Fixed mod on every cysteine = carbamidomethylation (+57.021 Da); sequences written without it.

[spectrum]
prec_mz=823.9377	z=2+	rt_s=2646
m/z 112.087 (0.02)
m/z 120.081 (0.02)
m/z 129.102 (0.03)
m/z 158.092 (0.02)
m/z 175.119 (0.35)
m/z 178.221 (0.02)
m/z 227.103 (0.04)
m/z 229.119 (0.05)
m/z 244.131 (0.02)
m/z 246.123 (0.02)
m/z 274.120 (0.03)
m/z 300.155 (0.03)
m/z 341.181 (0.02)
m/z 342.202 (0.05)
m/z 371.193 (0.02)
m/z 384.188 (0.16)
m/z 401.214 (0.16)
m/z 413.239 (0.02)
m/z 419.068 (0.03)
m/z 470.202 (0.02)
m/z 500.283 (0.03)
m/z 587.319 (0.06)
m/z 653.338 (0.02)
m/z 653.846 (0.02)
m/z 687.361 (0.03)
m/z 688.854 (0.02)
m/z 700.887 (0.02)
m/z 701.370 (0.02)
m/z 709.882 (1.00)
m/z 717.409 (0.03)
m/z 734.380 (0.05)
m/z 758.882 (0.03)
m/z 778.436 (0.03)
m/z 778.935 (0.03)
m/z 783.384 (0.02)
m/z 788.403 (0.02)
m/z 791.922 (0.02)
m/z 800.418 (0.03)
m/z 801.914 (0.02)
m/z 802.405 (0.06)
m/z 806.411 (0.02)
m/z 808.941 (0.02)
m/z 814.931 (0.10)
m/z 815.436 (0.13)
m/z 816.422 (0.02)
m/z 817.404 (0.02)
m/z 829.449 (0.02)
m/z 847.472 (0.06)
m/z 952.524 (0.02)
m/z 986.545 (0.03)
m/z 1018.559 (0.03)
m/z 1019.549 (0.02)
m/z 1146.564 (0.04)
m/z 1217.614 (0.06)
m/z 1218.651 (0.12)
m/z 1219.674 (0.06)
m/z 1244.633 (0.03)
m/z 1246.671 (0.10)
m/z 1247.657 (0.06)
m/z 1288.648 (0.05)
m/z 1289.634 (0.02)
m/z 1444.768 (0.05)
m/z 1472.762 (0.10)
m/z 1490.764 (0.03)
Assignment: LDLAACRLFSVPER [high, 99%]
Calculated mass: 1645.8610 Da; Bonds covered: 9 of 13; Observed mass: 1645.861 Da; Order not shown by the fragments: L1-D2, A5-R7, P12-E13
Assigned peaks:
112.087  imm(R-NH3)
120.081  imm(F)
158.092  y1-NH3
175.119  y1
227.103  internal PE
229.119  b2
300.155  internal DLA
342.202  b3
371.193  internal DLAA
384.188  y3-NH3
401.214  y3
413.239  b4
500.283  y4
587.319  y5
653.338  y11++
653.846  y11++ 13C
700.887  y12-H2O++
701.370  y12-NH3++
709.882  y12++
734.380  y6
758.882  y13-NH3++
783.384  b7-NH3
800.418  b7
814.931  p-H2O++
815.436  p-NH3++
829.449  y7-H2O
847.472  y7
986.545  y8-NH3
1146.564  y9-NH3
1217.614  y10-NH3
1246.671  b11
1288.648  y11-NH3
1444.768  a13
1472.762  b13

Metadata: Sample conditions: run type: standard. Fragmentation: HCD. These are synthetic peptides, not a digest.